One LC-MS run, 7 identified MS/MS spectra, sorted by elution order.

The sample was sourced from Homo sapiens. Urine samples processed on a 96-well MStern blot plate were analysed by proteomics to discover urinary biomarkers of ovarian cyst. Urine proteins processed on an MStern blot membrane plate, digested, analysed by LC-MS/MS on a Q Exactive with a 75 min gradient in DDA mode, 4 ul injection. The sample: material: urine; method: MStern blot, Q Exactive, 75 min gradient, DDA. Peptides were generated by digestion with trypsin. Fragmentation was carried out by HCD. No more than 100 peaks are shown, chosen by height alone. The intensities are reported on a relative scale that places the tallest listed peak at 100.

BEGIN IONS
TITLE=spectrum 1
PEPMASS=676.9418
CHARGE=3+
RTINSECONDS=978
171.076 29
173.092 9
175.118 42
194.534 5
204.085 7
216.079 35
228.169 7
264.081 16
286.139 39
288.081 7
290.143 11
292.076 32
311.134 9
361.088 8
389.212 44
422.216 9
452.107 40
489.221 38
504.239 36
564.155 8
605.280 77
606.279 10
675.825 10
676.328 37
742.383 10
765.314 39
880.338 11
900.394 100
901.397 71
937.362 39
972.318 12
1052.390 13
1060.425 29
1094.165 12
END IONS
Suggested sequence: VKVC[+57.0215]QC[+57.0215]DSN[+0.9840]GDC[+57.0215]TDVDR (0.98)
From protein: Cadherin-2 (CDH2, P19022) | Protein positions: 698-714 | Measured neutral mass: 2027.804 Da | Order not fixed by the main ion series: V1-K2, V3-S8
Fragment matches: y1 175.118, b2 228.169, int N[+0.9840]GD 288.081, y2 290.143, y3 389.212, y4 504.239, y5 605.280, y5 13C 606.279, y6 765.314, y7 880.338, y8 937.362, y9 1052.390

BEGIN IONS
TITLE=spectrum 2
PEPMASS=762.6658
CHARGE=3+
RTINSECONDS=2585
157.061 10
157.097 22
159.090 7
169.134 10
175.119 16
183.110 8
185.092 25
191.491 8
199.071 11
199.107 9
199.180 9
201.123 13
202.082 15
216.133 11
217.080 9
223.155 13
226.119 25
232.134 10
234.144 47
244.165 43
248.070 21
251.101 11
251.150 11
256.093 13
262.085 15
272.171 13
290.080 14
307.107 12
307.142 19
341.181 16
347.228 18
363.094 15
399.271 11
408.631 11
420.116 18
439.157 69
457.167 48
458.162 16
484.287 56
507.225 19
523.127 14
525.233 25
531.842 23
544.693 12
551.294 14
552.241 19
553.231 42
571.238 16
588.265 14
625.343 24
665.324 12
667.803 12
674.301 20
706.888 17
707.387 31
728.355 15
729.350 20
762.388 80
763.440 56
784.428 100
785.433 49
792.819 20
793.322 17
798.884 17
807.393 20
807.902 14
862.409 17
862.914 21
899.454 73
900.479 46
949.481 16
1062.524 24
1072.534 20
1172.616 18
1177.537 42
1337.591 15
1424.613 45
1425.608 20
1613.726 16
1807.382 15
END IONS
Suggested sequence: EGSNSLIC[+57.0215]SC[+57.0215]DYDGGSVHISK as its M+1 isotope (0.90)
From protein: Pro-epidermal growth factor (EGF, P01133) | Protein positions: 222-242 | Measured neutral mass: 2284.976 Da (M+1 peak) | Order not fixed by the main ion series: E1-L6, G14-V17, S20-K21
Fragment matches: int GGS 202.082, y2-H2O 216.133, y2 234.144, b3-H2O 256.093, y3 347.228, int SC[+57.0215]D 363.094, b5-H2O 457.167, y4 484.287, int C[+57.0215]SC[+57.0215]D 523.127, b6-NH3 571.238, b6 588.265, y8 784.428, y8 13C 785.433, y14^2 792.819, y14^2 13C 793.322, y9 899.454, y10 1062.524, y11 1177.537, y12 1337.591, y13 1424.613, y13 13C 1425.608

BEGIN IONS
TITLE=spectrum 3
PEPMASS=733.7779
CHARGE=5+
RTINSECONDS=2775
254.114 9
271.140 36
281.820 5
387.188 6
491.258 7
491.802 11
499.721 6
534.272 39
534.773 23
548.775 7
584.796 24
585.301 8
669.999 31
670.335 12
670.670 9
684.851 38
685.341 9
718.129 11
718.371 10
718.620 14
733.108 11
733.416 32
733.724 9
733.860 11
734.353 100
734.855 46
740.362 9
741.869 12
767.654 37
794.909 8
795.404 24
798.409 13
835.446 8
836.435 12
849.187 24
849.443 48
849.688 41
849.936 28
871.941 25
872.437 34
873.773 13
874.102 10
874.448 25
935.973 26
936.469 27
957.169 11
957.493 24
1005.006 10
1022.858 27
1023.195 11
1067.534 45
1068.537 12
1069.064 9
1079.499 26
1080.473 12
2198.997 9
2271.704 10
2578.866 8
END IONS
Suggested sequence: NGVAQEPVHLDSPAIKHQFLLTGDTQGRYRC[+57.0215]R as its M+1 isotope (0.90)
From protein: Alpha-1B-glycoprotein (A1BG, P04217) | Protein positions: 63-94 | Measured neutral mass: 3663.853 Da (M+1 peak) | Order not fixed by the main ion series: N1-V3, A4-V8, H9-L10, S12-K16, L21-D24, T25-Y29, R30-R32
Fragment matches: b3-NH3 254.114, b3 271.140, int LTGD 387.188, y3 491.258, y8^2 548.775, y16^3 669.999, y16^3 13C 670.335, y16^3 13C2 670.670, y12^2 741.869, b8 795.404, y13^2 798.409, y21^3 835.446, y14^2 871.941, y14^2 13C 872.437, y22^3 873.773, y22^3 13C 874.102, y15^2 935.973, y15^2 13C 936.469, y24^3 957.169, y8-NH3 1079.499

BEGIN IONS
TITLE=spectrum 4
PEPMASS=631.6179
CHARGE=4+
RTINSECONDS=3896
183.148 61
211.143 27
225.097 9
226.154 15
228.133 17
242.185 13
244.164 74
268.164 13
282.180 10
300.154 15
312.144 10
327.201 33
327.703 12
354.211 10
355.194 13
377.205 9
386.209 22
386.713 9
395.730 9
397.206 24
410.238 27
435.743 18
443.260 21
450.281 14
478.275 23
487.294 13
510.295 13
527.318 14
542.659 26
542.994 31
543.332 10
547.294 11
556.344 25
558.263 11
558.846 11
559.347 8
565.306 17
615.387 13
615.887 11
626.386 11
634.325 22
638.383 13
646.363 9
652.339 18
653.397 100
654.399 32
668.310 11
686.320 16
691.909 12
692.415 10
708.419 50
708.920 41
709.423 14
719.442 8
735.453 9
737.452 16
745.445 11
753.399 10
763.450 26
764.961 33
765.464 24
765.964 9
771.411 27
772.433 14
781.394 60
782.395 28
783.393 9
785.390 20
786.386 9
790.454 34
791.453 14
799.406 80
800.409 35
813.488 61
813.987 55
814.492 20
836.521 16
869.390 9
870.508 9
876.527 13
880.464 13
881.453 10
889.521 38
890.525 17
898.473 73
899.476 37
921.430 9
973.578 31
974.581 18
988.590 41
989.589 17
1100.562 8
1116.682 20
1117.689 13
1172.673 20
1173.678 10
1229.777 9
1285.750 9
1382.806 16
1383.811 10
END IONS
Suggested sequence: INLHSSFVPLGELKVVHPLAQPK (0.99)
From protein: Pro-epidermal growth factor (EGF, P01133) | Protein positions: 283-305 | Measured neutral mass: 2522.442 Da | Order not fixed by the main ion series: I1-N2, L3-H4, G11-E12, A20-Q21, P22-K23
Fragment matches: int PL-CO 183.148, int PL 211.143, int HS 225.097, y2-H2O 226.154, b2 228.133, int LK 242.185, y2 244.164, int PLG 268.164, int PLA 282.180, int LGE 300.154, y6^2 327.201, y6^2 13C 327.703, y3-H2O 354.211, y3-NH3 355.194, y7^2 395.730, int PLGE 397.206, int PLAQ 410.238, y4 443.260, a4 450.281, b4 478.275, y15^3 542.659, y15^3 13C 542.994, y15^3 13C2 543.332, b5-H2O 547.294, y5 556.344, y10^2 558.846, y10^2 13C 559.347, b5 565.306, y11^2 615.387, y11^2 13C 615.887, b6-H2O 634.325, int PLGELK 638.383, b6 652.339, y6 653.397, y6 13C 654.399, y13^2 708.419, y13^2 13C 708.920, y13^2 13C2 709.423, y14^2 764.961, y14^2 13C 765.464, y14^2 13C2 765.964, a7 771.411, b7-H2O 781.394, b7-H2O 13C 782.395, b7-H2O 13C2 783.393, y7 790.454, y7 13C 791.453, b7 799.406, b7 13C 800.409, y15^2 813.488, y15^2 13C 813.987, y15^2 13C2 814.492, b8-H2O 880.464, b8-NH3 881.453, y8 889.521, y8 13C 890.525, b8 898.473, b8 13C 899.476, y9 988.590, y9 13C 989.589, y10 1116.682, y10 13C 1117.689, y11 1229.777

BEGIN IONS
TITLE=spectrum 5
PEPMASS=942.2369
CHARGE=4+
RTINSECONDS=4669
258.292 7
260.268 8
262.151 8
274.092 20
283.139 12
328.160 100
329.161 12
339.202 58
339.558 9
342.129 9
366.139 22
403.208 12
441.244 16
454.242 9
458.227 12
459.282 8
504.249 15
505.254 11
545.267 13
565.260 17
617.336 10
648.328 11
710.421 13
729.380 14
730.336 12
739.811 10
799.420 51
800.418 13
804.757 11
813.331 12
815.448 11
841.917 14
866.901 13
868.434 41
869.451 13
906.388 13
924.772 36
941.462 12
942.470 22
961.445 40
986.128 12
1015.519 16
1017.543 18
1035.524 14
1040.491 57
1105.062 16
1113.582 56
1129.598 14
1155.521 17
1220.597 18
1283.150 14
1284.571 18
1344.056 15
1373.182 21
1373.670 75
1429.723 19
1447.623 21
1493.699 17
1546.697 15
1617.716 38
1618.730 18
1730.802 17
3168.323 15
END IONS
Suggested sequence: NNVILQPLQPDTPYKITVIAVYEDGDGGHLTGNGR as its M+1 isotope (0.90)
From protein: Collagen alpha-1(XII) chain (COL12A1, Q99715) | Protein positions: 2078-2112 | Measured neutral mass: 3764.918 Da (M+1 peak) | Order not fixed by the main ion series: N1-V3, L5-Q9, P10-V18, G25-D26, G27-H29, G32-R35
Fragment matches: b3 328.160, b3 13C 329.161, int LQP 339.202, y4 403.208, b4 441.244, y5 504.249, y5 13C 505.254, y6 617.336, y9 868.434, y11 1040.491, y12 1155.521, y13 1284.571, y26^2 1373.182, y14 1447.623, y15 1546.697, y16 1617.716, y16 13C 1618.730, y17 1730.802

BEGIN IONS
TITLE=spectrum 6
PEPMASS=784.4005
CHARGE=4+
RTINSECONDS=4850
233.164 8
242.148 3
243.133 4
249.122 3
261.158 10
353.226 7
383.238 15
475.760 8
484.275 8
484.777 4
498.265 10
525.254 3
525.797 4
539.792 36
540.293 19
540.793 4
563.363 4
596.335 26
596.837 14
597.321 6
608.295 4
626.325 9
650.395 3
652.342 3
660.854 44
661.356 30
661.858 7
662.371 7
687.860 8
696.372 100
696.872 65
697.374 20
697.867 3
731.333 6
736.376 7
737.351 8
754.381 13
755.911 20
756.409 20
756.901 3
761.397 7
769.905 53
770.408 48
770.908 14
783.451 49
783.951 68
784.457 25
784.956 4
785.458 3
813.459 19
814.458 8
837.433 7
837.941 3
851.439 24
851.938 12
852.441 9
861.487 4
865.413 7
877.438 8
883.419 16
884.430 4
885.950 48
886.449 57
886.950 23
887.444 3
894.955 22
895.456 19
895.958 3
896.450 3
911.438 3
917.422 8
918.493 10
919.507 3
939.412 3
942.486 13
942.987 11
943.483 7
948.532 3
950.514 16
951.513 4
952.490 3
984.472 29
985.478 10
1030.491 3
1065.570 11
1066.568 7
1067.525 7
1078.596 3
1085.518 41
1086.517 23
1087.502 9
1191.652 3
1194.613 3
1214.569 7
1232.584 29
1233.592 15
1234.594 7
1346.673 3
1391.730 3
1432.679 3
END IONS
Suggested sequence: RPVPISYHQLEAFYSIFTTEQQDHVK as its M+1 isotope (0.90)
From protein: Receptor-type tyrosine-protein phosphatase gamma (PTPRG, P23470) | Protein positions: 272-297 | Measured neutral mass: 3133.573 Da (M+1 peak) | Order not fixed by the main ion series: R1-V3, P4-I5, H24-K26
Fragment matches: int IF-CO 233.164, int QL 242.148, int LE 243.133, int FT 249.122, int IF 261.158, b3 353.226, y3 383.238, b8^2 475.760, y4 498.265, b9^2 539.792, b9^2 13C 540.293, b9^2 13C2 540.793, b5 563.363, b10^2 596.335, b10^2 13C 596.837, y5 626.325, b6 650.395, b11-NH3^2 652.342, b11^2 660.854, b11^2 13C 661.356, b11^2 13C2 661.858, b12-NH3^2 687.860, b12^2 696.372, b12^2 13C 696.872, b12^2 13C2 697.374, y6-H2O 736.376, y6-NH3 737.351, y6 754.381, b13-NH3^2 761.397, b13^2 769.905, b13^2 13C 770.408, b13^2 13C2 770.908, a7 785.458, b7 813.459, b7 13C 814.458, b14^2 851.439, b14^2 13C 851.938, b14^2 13C2 852.441, y7-H2O 865.413, y7 883.419, b15-H2O^2 885.950, b15-H2O^2 13C 886.449, b15-H2O^2 13C2 886.950, b15-H2O^2 13C3 887.444, b15^2 894.955, b15^2 13C 895.456, b15^2 13C2 895.958, b16-H2O^2 942.486, b16-H2O^2 13C 942.987, b16-H2O^2 13C2 943.483, b8 950.514, b8 13C 951.513, y8 984.472, y8 13C 985.478, y9 1085.518, y9 13C 1086.517, b10 1191.652, y10-H2O 1214.569, y10 1232.584, y10 13C 1233.592, y10 13C2 1234.594, b12 1391.730, y12 1432.679

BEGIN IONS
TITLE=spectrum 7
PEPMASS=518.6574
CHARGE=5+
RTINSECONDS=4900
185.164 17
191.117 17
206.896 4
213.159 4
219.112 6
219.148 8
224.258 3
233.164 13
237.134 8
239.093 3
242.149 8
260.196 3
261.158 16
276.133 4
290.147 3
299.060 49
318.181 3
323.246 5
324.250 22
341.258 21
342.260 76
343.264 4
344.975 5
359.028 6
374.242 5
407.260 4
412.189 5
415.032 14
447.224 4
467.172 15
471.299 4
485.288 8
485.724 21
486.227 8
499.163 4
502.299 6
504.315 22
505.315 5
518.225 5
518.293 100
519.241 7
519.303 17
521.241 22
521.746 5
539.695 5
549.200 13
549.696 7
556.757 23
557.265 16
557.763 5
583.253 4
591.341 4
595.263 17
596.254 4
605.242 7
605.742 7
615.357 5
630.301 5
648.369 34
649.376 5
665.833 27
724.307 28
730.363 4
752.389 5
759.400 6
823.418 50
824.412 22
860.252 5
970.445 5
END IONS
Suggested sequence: ATKEQLKAVMDDFAAFVEKC[+57.0215]C[+57.0215]K (0.90)
From protein: Albumin (ALB, P02768) | Protein positions: 563-584 | Measured neutral mass: 2588.251 Da | Order not fixed by the main ion series: A1-V9, M10-D12, C20-K22
Fragment matches: int FAA 290.147, int AFV 318.181, y6^2 412.189, int AFVE 447.224, y3 467.172, b9^2 485.288, y7^2 485.724, y7^2 13C 486.227, y8^2 521.241, y8^2 13C 521.746, y9^2 556.757, y4 595.263, y10^2 630.301, b12^2 665.833, y5 724.307, b13-H2O^2 730.363, y7 970.445